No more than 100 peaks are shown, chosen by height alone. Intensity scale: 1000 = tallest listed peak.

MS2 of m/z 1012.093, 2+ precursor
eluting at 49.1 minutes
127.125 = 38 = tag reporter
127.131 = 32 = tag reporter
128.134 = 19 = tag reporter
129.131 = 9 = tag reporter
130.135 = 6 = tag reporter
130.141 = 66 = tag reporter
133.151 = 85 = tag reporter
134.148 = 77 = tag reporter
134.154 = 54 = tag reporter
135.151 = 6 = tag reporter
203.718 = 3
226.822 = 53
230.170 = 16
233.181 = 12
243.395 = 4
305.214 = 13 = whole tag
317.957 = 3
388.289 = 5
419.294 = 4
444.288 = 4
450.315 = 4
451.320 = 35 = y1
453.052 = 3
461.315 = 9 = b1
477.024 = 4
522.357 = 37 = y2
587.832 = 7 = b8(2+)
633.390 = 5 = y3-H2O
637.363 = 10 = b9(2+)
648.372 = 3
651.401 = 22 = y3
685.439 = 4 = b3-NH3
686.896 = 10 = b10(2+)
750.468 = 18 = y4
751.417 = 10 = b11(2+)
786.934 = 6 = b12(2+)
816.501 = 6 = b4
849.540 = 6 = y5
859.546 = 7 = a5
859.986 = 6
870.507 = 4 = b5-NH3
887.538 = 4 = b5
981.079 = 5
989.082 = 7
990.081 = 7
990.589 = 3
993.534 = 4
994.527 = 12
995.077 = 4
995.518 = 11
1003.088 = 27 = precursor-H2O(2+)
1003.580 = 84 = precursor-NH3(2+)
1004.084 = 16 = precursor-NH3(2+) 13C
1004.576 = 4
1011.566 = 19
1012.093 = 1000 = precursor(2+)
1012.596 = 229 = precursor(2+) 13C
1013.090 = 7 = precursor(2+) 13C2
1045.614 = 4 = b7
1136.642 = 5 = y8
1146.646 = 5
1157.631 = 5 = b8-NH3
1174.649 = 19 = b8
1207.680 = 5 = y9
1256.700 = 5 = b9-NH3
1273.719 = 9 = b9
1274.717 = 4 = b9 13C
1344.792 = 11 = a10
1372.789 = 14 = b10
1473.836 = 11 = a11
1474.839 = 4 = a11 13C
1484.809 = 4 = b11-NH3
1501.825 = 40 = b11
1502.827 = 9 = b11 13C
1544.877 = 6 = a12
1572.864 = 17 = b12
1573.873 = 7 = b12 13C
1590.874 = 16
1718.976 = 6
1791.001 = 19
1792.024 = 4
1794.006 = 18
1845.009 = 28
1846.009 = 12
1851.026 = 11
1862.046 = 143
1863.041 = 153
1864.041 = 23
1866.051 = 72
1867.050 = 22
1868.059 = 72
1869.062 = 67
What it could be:
1. (tmtpro)-RIQNAGTEVVEAK(tmtpro) - 0.99
Modified residues: a TMTpro tag on the N-terminus and a TMTpro tag on K13 | Formula: C75[13C]14H153N21[15N]4O27 | Calculated monoisotopic mass: 2022.1719 Da | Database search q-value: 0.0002 | Precursor neutral mass: 2022.171 Da

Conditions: Protease used: trypsin. Data were collected on Orbitrap Fusion Lumos.